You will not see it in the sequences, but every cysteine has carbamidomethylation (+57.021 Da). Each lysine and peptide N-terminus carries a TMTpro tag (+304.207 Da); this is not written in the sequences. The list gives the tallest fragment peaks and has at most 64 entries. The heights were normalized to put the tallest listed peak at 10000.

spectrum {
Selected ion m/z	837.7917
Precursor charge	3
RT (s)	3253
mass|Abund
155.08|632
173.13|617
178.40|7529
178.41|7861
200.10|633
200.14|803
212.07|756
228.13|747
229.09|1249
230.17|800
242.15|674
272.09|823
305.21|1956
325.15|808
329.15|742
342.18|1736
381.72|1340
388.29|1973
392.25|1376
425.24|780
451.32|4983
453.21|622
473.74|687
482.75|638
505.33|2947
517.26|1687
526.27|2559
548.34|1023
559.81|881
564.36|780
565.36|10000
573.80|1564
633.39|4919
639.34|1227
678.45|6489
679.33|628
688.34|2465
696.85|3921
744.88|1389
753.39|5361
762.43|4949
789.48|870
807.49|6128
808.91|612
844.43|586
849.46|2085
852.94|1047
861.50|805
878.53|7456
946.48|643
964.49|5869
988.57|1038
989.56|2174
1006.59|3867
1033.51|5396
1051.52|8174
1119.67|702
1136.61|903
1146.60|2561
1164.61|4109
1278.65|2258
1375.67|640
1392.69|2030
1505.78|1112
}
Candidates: {"SLQESDSINNLQAELNK": "high, 99%"}
PTMs: only the fixed ones
Precursor mass error: +2.4 ppm
Explained intensity: 67%
Bond coverage: 16 of 16
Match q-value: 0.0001
Protein match: CDK5 regulatory subunit-associated protein 2 (CDK5RAP2, Q96SN8)
Taxon: Homo sapiens
Order not fixed by the main ion series: none
Matched peaks:
200.10	internal QA
200.14	internal IN-28
228.13	internal IN
229.09	internal NN
242.15	internal LQ
305.21	whole tag
329.15	internal QAE
342.18	internal INN
392.25	b1
451.32	y1
505.33	b2
548.34	y2-17
565.36	y2
633.39	b3
678.45	y3
762.43	b4
789.48	y4-18
807.49	y4
849.46	b5
861.50	y5-17
878.53	y5
946.48	b6-18
964.49	b6
988.57	y6-18
989.56	y6-17
1006.59	y6
1033.51	b7-18
1051.52	b7
1119.67	y7
1136.61	a8
1146.60	b8-18
1164.61	b8
1278.65	b9
1375.67	b10-17
1392.69	b10
1505.78	b11

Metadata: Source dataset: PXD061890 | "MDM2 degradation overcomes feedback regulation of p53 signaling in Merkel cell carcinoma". Sample organism: Homo sapiens. Enzymatic digestion was performed using trypsin. Fragmentation was carried out by HCD, with Orbitrap Fusion Lumos as the instrument.